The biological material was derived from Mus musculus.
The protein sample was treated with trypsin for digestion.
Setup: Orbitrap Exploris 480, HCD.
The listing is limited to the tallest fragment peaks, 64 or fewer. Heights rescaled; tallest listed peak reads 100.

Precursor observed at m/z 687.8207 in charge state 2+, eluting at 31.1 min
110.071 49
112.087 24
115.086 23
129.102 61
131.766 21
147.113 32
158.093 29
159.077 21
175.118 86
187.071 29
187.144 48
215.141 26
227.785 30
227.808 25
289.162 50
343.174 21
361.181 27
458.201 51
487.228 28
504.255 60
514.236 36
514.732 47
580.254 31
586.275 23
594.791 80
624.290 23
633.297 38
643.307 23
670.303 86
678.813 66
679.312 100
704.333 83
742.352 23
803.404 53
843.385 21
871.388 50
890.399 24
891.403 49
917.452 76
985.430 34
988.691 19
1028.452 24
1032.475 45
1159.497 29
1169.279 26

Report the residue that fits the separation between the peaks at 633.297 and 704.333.
The residue matching the gap of 71.036 is alanine (A), residue mass 71.037.

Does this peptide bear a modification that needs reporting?
Yes. Present: deamidation on N4.

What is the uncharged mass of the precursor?
1373.627 Da, where the mass equals 2 times (m/z − 1.00728).

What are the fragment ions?
- 112.087: R-NH3 immonium
- 158.093: y1-NH3
- 159.077: a2
- 175.118: y1
- 187.071: b2
- 343.174: b3
- 458.201: b4
- 487.228: y4-NH3
- 504.255: y4
- 586.275: y10-NH3(2+)
- 594.791: y10(2+)
- 633.297: y5
- 678.813: p-H2O(2+)
- 679.312: p-NH3(2+)
- 704.333: y6
- 742.352: b7
- 803.404: y7
- 871.388: b8
- 917.452: y8
- 985.430: b9
- 1032.475: y9

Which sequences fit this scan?
GERN[+0.9840]NVAENQSR
How sure: 0.98

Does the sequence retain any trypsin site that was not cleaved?
Number missed: 1, directly after R3.